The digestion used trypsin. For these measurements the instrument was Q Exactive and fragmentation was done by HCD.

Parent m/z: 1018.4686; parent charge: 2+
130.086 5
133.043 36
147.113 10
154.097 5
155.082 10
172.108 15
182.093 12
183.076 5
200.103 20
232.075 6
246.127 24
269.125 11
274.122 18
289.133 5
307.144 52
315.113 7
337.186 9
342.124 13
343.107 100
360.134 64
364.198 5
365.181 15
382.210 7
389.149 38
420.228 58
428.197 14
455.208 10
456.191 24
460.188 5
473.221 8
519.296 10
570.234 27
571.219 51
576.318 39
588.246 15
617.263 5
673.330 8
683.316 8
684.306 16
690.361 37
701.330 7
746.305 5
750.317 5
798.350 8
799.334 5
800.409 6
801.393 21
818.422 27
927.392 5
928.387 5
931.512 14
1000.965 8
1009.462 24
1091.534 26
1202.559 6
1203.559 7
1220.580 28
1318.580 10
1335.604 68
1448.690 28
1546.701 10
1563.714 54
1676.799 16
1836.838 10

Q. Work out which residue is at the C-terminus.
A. Lysine (K).

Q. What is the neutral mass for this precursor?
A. 2034.923 Da; that is (m/z − 1.00728) times 2.

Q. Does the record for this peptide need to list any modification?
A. Yes. Modification(s): carbamidomethylation on C3, carbamidomethylation on C9 and carbamidomethylation on C16.

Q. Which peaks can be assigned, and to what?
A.
m/z 147.11: y1 +K
m/z 307.14: y2 +C(+57.02)
m/z 420.23: y3 +L
m/z 519.30: y4 +V
m/z 576.32: y5 +G
m/z 690.36: y6 +N
m/z 818.42: y7 +Q
m/z 931.51: y8 +I
m/z 1091.53: y9 +C(+57.02)
m/z 1220.58: y10 +E
m/z 1335.60: y11 +D
m/z 1448.69: y12 +I
m/z 1563.71: y13 +D
m/z 1676.80: y14 +I
m/z 1836.84: y15 +C(+57.02)
m/z 200.10: b2 +QA
m/z 360.13: b3 +C(+57.02)
m/z 473.22: b4 +I
m/z 588.25: b5 +D
m/z 701.33: b6 +I
m/z 130.09: y1-NH3
m/z 289.13: y2-H2O
m/z 673.33: y6-NH3
m/z 801.39: y7-NH3
m/z 1202.56: y10-H2O
m/z 1203.56: y10-NH3
m/z 1318.58: y11-NH3
m/z 1546.70: y13-NH3
m/z 182.09: b2-H2O
m/z 183.08: b2-NH3
m/z 342.12: b3-H2O
m/z 343.11: b3-NH3
m/z 455.21: b4-H2O
m/z 456.19: b4-NH3
m/z 570.23: b5-H2O
m/z 571.22: b5-NH3
m/z 683.32: b6-H2O
m/z 684.31: b6-NH3
m/z 798.35: b7-H2O
m/z 799.33: b7-NH3
m/z 927.39: b8-H2O
m/z 172.11: a2
m/z 1009.46: p-H2O++
m/z 232.08: int AC(+57.02)
m/z 246.13: int C(+57.02)I-CO
m/z 274.12: int C(+57.02)I
m/z 389.15: int C(+57.02)ID
m/z 460.19: int AC(+57.02)ID
m/z 133.04: imm. C(cam)

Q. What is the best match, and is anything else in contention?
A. QAC(+57.02)IDIDEC(+57.02)IQNGVLC(+57.02)K
Match probability: 99%

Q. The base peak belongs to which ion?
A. You are looking at b3-NH3 at m/z 343.107, which corresponds to the first 3 residues (QAC), charge 1+ after loss of ammonia.